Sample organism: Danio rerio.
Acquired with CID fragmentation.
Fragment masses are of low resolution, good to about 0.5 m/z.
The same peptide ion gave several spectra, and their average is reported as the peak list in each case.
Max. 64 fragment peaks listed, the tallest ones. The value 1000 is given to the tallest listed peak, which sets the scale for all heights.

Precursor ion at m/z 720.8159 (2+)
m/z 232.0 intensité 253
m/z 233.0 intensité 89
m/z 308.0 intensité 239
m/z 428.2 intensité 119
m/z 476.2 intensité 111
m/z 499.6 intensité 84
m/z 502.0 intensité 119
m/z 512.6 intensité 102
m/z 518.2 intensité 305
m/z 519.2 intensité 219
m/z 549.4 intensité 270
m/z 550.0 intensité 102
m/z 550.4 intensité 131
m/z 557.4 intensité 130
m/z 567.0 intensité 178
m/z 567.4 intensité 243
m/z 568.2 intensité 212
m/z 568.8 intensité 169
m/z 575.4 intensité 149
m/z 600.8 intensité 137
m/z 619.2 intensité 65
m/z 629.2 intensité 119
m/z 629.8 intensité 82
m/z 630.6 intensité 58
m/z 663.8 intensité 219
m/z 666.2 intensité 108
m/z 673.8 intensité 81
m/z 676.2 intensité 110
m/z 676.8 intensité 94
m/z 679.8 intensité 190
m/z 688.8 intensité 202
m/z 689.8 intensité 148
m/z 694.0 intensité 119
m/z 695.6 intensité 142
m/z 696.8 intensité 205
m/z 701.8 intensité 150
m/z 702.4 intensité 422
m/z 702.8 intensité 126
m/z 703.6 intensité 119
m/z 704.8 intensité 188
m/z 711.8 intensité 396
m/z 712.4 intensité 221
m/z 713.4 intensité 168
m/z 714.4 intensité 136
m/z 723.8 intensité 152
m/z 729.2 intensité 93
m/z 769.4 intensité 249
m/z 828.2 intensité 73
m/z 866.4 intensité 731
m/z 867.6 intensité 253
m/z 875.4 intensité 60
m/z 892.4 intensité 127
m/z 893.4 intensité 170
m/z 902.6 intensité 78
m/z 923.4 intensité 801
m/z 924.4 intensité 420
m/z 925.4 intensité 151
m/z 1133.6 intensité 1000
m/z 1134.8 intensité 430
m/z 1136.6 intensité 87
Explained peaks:
  232.0 y2+ +GR
  549.4 y5+ +TTD
  769.4 y7+ +GY
  866.4 y8+ +P
  923.4 y9+ +G
  1133.6 y11+ +PL
  567.4 y11++
  308.0 b2+ +M[+15.9949]C[+57.0215]
  518.2 b4+ +PL
  575.4 b5+ +G
  729.2 b7+ +PG
  892.4 b8+ +Y
  875.4 b8-NH3+
  711.8 prec-H2O++
  867.6 y8+ M+1
  924.4 y9+ M+1
Best match: M[+15.9949]C[+57.0215]PLGPGYTTDGR
How sure: firm
PTMs: oxidation on M1 and carbamidomethylation on C2
Calculated mass: 1439.6173 Da
Bonds covered: 7 of 12
Stretches of unproven order: M1-C2, P3-L4, T9-D11, G12-R13